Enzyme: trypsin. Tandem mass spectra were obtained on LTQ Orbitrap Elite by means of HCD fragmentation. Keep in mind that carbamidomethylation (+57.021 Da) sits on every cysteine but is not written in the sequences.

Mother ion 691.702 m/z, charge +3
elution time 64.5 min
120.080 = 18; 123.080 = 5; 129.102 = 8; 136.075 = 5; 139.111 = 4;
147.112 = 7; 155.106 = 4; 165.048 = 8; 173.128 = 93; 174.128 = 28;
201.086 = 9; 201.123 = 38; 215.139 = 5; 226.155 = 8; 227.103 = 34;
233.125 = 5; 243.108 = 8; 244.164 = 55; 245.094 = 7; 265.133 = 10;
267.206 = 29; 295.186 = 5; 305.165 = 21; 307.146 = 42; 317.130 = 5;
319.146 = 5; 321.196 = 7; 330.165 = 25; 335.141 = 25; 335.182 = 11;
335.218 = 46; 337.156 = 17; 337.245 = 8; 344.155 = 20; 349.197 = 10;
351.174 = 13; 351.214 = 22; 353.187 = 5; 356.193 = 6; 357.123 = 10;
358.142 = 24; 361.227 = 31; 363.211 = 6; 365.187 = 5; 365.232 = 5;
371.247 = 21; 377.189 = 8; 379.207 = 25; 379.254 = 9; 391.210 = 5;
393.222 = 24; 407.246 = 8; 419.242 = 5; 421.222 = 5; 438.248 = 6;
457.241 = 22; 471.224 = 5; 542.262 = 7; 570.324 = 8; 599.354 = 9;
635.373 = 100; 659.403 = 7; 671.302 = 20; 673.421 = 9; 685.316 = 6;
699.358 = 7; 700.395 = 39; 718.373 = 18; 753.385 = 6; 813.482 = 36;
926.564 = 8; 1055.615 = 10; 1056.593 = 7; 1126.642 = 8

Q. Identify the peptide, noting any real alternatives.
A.
- SIEFPEMLAEIITNQIPK - firm

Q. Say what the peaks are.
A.
147.112  y(1) +K
244.164  y(2) +P
599.354  y(5) +NQI
700.395  y(6) +T
813.482  y(7) +I
407.246  y(7)^2
926.564  y(8) +I
1055.615  y(9) +E
1126.642  y(10) +A
201.123  b(2) +SI
330.165  b(3) +E
129.102  y(1)-H2O
226.155  y(2)-H2O
685.316  b(6)-H2O
173.128  a(2)
344.155  internal TNQ
356.193  internal NQI
358.142  internal PEM
457.241  internal ITNQ
471.224  internal PEML
542.262  internal PEMLA
671.302  internal PEMLAE
120.080  imm(F)

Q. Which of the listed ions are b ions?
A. b2 and b3.

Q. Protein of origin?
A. Glucocorticoid receptor (NR3C1, P04150), residues 746 to 763.

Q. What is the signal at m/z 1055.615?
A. m/z 1055.615 is identified as y(9), representing the last 9 residues (EIITNQIPK), charge 1+.